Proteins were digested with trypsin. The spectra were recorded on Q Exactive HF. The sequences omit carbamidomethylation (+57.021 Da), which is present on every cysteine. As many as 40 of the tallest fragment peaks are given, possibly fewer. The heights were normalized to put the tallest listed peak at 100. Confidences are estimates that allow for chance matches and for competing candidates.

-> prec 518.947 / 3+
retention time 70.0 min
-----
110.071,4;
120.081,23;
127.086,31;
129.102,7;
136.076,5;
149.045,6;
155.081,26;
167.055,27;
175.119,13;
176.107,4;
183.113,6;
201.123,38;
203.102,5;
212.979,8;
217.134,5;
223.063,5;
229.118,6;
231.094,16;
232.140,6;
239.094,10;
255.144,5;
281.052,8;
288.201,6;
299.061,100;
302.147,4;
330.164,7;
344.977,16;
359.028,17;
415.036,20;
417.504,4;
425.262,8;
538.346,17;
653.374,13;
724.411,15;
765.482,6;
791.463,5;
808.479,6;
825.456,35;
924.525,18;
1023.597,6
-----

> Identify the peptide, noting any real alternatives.
GPFTEVVTADLHLR
Certainty: 0.99

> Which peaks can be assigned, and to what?
H immonium at 110.071; F immonium at 120.081; a2 at 127.086; b2 at 155.081; y1 at 175.119; y2 at 288.201; b3 at 302.147; internal TEV at 330.164; y3 at 425.262; y4 at 538.346; y5 at 653.374; y6 at 724.411; y7 at 825.456; y8 at 924.525; y9 at 1023.597